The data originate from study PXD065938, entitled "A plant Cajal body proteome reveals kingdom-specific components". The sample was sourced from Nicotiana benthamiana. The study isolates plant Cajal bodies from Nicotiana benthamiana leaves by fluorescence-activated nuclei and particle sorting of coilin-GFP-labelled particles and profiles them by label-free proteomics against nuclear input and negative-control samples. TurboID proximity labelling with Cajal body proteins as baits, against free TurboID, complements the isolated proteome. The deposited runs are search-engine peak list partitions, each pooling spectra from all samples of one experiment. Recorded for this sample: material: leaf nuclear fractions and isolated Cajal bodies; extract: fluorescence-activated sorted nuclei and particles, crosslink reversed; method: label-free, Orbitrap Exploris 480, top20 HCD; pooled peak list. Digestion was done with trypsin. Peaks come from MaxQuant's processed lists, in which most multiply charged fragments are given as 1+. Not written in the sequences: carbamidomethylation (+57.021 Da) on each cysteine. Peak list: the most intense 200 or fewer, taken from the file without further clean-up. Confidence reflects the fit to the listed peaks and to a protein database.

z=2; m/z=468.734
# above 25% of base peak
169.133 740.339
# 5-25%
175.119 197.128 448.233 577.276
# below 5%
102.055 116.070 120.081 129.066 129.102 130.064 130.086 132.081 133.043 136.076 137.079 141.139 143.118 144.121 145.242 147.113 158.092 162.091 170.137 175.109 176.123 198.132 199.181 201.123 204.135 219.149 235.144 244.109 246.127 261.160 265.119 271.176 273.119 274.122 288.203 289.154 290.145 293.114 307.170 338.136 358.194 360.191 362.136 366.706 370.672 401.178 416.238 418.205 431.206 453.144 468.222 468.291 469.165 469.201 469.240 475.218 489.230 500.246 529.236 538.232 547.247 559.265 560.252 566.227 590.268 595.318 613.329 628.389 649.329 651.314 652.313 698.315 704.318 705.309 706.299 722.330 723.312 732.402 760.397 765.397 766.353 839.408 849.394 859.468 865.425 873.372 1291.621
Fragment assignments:
y5: 740.339
a2: 169.133
b2: 197.128
y4: 577.276
y3: 448.233
y1: 175.119
a2 isotope: 170.137
imm(Y): 136.076
y5-NH3: 723.312
y3-NH3: 431.206
int YEC: 453.144
y4-H2O: 559.265
y2: 288.203
int YE: 293.114
b2 isotope: 198.132
imm(C(cam)): 133.043
int YE-CO: 265.119
y4-NH3: 560.252
b3: 360.191
y2-NH3: 271.176
int CL: 274.122
y5-H2O: 722.330
int CL-CO: 246.127
y1-NH3: 158.092
imm(Y) isotope: 137.079
y5++: 370.672
imm(E): 102.055
int YECL: 566.227
y6: 839.408
b4: 489.230
y1 isotope: 176.123
Match: (+26)-AVYECLR
Chance of being right: 0.50
Measured neutral mass: 935.453 Da